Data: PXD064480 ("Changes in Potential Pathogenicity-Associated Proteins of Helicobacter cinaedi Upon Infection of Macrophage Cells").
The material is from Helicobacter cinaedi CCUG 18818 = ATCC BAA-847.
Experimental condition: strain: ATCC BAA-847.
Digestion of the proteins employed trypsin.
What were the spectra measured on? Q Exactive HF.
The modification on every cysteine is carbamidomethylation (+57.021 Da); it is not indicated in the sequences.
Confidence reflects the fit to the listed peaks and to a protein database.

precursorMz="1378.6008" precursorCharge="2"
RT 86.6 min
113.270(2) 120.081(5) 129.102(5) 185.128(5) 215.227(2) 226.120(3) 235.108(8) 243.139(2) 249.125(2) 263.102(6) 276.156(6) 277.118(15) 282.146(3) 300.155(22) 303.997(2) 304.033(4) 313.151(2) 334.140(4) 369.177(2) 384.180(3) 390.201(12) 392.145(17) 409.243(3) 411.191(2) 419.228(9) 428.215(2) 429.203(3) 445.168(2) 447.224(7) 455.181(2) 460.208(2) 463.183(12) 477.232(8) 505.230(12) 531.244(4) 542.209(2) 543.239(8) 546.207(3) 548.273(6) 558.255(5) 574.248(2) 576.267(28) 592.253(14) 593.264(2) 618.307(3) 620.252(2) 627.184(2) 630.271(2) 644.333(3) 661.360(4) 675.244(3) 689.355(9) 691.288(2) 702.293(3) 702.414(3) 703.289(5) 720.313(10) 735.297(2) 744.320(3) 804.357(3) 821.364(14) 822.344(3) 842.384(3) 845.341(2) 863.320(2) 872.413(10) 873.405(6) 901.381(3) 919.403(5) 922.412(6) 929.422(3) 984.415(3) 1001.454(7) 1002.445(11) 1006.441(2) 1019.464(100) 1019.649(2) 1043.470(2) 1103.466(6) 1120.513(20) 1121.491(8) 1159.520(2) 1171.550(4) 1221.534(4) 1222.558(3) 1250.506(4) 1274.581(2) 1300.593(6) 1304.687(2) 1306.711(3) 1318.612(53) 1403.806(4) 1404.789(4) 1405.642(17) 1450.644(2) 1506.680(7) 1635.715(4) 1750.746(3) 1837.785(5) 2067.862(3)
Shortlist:
- LADFEIDDSDETSPTTPTTQDSNKE 0.99
Modifications: none
Chemical formula: C113H174N28O52
Bond coverage: 20 of 24
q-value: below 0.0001
Organism: Helicobacter cinaedi
Measured neutral mass: 2755.187 Da
Fragment matches: 276.156 y2; 390.201 y3; 477.232 y4; 592.253 y5; 720.313 y6; 821.364 y7; 922.412 y8; 1019.464 y9; 1120.513 y10; 1318.612 y12; 1405.642 y13; 1506.680 y14; 1635.715 y15; 1750.746 y16; 1837.785 y17; 2067.862 y19; 185.128 b2; 300.155 b3; 447.224 b4; 576.267 b5; 689.355 b6; 919.403 b8; 1006.441 b9; 1250.506 b11; 460.208 y4-NH3; 574.248 y5-H2O; 703.289 y6-NH3; 1001.454 y9-H2O; 1002.445 y9-NH3; 1300.593 y12-H2O; 282.146 b3-H2O; 558.255 b5-H2O; 901.381 b8-H2O; 1103.466 b10-H2O; 419.228 a4; 548.273 a5; 661.360 a6; 235.108 internal DF-CO; 249.125 internal FE-CO; 263.102 internal DF; 277.118 internal FE; 334.140 internal ADF; 392.145 internal DFE; 428.215 internal PTTQ; 445.168 internal QDSN; 463.183 internal ADFE; 505.230 internal DFEI; 543.239 internal PTTQD; 630.271 internal PTTQDS; 120.081 imm(F)